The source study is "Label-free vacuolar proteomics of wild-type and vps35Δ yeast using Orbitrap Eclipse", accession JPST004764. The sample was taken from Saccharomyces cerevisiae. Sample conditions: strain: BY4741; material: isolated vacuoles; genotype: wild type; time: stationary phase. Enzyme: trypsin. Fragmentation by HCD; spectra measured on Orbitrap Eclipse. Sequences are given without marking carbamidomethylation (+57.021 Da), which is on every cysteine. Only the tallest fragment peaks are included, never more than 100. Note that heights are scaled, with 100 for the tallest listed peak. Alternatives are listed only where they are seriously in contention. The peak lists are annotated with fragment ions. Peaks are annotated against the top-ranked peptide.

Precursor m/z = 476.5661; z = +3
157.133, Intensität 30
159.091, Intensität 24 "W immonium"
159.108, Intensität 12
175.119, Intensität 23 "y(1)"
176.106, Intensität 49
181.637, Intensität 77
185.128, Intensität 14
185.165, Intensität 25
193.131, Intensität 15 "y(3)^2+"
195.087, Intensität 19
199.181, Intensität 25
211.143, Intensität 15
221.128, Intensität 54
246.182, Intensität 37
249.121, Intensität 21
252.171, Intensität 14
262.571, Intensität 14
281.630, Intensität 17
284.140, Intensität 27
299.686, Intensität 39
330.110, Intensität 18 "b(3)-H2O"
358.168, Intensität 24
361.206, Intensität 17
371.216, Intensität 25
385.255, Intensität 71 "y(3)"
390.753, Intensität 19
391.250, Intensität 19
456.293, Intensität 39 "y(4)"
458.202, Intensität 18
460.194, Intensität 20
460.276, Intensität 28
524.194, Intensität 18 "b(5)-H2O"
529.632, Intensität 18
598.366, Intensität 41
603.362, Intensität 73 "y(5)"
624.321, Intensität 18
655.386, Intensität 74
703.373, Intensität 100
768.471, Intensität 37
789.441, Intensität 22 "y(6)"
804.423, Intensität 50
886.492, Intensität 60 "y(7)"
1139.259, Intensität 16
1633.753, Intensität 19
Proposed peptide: EAM[+15.9949]GHPWFAPIR
Confidence: high, 99%
Not ruled out: nothing close
Monoisotopic mass: 1426.6816 Da
Error: -3.6 ppm
Explained intensity: 26%
Bond coverage: 6 of 11
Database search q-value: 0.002
Protein's organism: Saccharomyces cerevisiae
Measured neutral mass: 1426.676 Da